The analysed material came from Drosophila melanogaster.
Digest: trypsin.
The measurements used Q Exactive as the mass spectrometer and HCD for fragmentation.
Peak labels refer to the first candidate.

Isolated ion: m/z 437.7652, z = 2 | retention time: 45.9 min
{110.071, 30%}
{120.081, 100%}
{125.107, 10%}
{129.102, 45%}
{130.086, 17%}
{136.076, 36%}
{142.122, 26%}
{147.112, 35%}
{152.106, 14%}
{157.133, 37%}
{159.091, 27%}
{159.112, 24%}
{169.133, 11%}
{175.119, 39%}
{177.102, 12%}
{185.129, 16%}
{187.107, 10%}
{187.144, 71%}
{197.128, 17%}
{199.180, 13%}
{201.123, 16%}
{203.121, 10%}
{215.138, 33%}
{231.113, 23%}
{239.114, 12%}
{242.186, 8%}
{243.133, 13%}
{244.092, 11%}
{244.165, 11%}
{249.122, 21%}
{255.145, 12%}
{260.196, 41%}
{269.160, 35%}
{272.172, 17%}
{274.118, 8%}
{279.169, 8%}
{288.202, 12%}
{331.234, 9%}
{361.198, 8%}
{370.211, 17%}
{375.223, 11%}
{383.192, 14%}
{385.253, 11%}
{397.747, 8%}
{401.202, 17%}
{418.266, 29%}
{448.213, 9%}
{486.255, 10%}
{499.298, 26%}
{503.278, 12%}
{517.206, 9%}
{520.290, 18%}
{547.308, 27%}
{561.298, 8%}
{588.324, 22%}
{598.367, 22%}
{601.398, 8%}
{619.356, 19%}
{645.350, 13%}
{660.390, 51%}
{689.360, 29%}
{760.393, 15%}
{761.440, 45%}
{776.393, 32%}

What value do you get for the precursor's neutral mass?
The value is 873.516 Da, the product of (m/z − 1.00728) and 2.

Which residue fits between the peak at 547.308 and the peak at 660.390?
The spacing comes out at 113.082. That corresponds to leucine or isoleucine (L/I), residue mass 113.084.

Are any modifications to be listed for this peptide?
No, there is none to report.

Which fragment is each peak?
{"a2": 187.144, "y6": 660.390, "y7": 761.440, "y1-H2O": 129.102, "y2": 260.196, "y1": 147.112, "b2": 215.138, "y4": 418.266, "y5": 547.308, "y1-NH3": 130.086, "int LESA": 401.202, "b2-H2O": 197.128, "y4-NH3^2+": 201.123, "y3": 331.234, "y2-H2O": 242.186}

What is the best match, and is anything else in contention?
* LTLESALK	99%